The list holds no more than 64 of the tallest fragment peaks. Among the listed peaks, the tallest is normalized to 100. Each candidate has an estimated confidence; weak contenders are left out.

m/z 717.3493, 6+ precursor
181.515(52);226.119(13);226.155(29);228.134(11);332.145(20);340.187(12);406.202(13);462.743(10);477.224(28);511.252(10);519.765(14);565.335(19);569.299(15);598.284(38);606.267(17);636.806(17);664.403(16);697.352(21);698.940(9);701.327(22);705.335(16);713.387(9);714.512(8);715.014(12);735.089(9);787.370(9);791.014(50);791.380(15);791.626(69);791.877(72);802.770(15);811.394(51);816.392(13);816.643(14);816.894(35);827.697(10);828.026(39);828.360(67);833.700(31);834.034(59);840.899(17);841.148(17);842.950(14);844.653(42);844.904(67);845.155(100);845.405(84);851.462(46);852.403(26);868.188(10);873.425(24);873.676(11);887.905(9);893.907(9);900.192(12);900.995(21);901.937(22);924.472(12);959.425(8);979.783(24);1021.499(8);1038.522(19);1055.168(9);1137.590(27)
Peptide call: KPDAGEVNLNVPKPELVQGMGAHMAANEEYEKFVEGGMGR
ID confidence: fairly high, 90%
Chemical formula: C185H292N52O60S3; Calculated mass: 4298.0558 Da; Precursor mass error: -0.9 ppm; Share of listed intensity explained: 44%; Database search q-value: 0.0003; Protein match: Uncharacterized protein (CHLRE_09g395769v5, A0A2K3DEL0); Location: 231-270; Organism: Chlamydomonas reinhardtii; Neutral mass: 4298.052 Da
Peak identities: y5 = 477.224; y6 = 606.267; y7 = 705.335; y8 = 852.403; y11++ = 636.806; y12++ = 701.327; y16++ = 893.907; y17++ = 959.425; y22+++ = 791.014; y23+++ = 833.700; y27+++ = 979.783; b2 = 226.155; b6 = 598.284; b7 = 697.352; b8 = 811.394; b8++ = 406.202; b9 = 924.472; b9++ = 462.743; b10 = 1038.522; b10++ = 519.765; b11 = 1137.590; b11++ = 569.299; b16++ = 851.462; b17++ = 900.995; b5-H2O++ = 226.119; b10-NH3 = 1021.499; b10-NH3++ = 511.252; b16-NH3++ = 842.950; p-NH3^6 = 714.512; int(PEL) = 340.187; int(PKPEL) = 565.335; int(PKPELV) = 664.403; y23+++ M+1 = 834.034

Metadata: Species: Chlamydomonas reinhardtii. The sample: strain: CC-4422 (dhc1b-3, mt+); genotype: dhc1b-3 temperature-sensitive dynein-2 heavy chain mutant; material: cilia; treatment: 34 °C for 10 hours, in situ DSSO cross-linking; medium: Tris-acetate-phosphate (TAP); extract: DSSO cross-linked peptides, size exclusion chromatography fraction; fraction: SEC B2. Proteolysis was carried out with trypsin. Acquired on Orbitrap Eclipse.